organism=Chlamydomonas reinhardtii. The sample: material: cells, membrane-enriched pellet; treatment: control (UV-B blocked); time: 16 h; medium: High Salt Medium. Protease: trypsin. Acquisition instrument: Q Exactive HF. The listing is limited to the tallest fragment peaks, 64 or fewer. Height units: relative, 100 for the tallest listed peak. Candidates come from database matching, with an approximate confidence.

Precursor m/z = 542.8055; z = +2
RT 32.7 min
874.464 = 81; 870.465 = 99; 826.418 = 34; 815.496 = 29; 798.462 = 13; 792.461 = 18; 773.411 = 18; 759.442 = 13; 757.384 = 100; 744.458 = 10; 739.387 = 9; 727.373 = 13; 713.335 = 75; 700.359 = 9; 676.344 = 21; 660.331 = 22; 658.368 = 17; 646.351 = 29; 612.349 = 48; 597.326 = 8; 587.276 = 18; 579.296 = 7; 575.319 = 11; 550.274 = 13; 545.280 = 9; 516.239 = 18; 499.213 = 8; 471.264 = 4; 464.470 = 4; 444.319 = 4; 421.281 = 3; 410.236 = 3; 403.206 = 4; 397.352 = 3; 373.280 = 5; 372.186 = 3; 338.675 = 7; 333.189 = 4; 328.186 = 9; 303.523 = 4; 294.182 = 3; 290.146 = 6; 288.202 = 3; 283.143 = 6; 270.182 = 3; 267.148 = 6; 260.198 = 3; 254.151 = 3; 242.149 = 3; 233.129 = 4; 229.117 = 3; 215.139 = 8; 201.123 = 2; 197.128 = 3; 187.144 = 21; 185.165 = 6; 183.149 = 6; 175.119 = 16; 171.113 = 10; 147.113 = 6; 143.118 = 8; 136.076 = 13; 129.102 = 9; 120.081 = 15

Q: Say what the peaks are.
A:
175.119	y1 +R
290.146	y2 +D
516.239	y4 +PE
587.276	y5 +A
700.359	y6 +L
757.384	y7 +G
870.465	y8 +L
215.139	b2 +TL
499.213	y4-NH3
197.128	b2-H2O
187.144	a2
242.149	internal GLA

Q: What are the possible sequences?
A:
1) TLLGLAPEDR | 99%

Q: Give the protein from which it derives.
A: Nitroreductase domain-containing protein (CHLRE_10g457100v5, A0A2K3DBM0), residues 264 to 273.

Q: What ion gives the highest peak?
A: m/z 757.384 is due to y7, that is, the last 7 residues (GLAPEDR), charge 1+.

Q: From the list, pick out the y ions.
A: y1, y2, y4, y5, y6, y7 and y8.